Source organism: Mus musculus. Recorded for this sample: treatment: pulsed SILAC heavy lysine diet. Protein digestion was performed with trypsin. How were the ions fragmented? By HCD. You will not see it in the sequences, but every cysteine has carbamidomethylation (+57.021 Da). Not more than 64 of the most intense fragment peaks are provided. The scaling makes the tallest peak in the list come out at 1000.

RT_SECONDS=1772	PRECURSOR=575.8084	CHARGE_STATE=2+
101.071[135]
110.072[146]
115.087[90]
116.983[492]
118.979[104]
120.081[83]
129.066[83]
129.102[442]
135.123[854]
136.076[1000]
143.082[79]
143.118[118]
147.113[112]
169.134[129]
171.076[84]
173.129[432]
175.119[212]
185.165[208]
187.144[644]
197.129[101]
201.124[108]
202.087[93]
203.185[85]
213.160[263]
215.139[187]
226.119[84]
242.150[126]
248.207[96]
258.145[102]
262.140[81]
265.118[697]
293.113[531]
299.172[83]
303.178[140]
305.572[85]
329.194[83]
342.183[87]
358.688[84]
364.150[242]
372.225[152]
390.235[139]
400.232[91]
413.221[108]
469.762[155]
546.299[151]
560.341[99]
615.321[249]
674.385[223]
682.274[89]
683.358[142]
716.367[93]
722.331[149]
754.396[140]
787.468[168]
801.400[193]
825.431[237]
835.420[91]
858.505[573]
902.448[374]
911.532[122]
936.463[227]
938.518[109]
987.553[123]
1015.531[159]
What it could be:
* YEALNGLKDK, 99%
Modified residues: none; Chemical formula: C51H83N13O17; Theoretical neutral mass: 1149.6030 Da; Mass error: -0.6 ppm; Intensity explained: 35%; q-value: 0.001; Organism: Mus musculus; Neutral mass: 1149.602 Da; Peptide ends: one end was not made by the enzyme; Order not fixed by the main ion series: G6-L7
Fragment matches: 129.102 [y1-H2O]; 136.076 [imm Y]; 147.113 [y1]; 262.140 [y2]; 265.118 [a2]; 293.113 [b2]; 299.172 [int. ALN]; 364.150 [b3]; 372.225 [y3-H2O]; 390.235 [y3]; 560.341 [y5]; 674.385 [y6]; 787.468 [y7]; 858.505 [y8]; 987.553 [y9]